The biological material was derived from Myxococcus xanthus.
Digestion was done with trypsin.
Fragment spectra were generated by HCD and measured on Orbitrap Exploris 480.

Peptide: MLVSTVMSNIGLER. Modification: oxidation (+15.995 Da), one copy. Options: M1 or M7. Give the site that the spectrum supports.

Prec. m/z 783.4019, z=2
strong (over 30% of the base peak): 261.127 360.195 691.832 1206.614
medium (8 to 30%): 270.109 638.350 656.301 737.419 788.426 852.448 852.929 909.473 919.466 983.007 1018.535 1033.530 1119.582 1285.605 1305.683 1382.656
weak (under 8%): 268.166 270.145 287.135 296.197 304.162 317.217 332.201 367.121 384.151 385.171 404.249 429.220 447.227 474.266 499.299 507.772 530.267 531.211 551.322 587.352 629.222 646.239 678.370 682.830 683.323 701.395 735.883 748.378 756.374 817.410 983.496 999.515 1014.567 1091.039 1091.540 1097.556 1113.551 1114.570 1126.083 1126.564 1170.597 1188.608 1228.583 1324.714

The peptide is M(ox)LVSTVMSNIGLER; the site is M1. On the basis of b2 at 261.127, b3 at 360.195 and y11 at 1206.614, the site that fits is M1, not M7.

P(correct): 0.99
Identified fragments:
304.162 y2
474.266 y4
587.352 y5
701.395 y6
788.426 y7
919.466 y8
1018.535 y9
1119.582 y10
1206.614 y11
1305.683 y12
261.127 b2
360.195 b3
447.227 b4
287.135 y2-NH3
1188.608 y11-H2O
296.197 b3-CH4SO
429.220 b4-H2O
530.267 b5-H2O
332.201 a3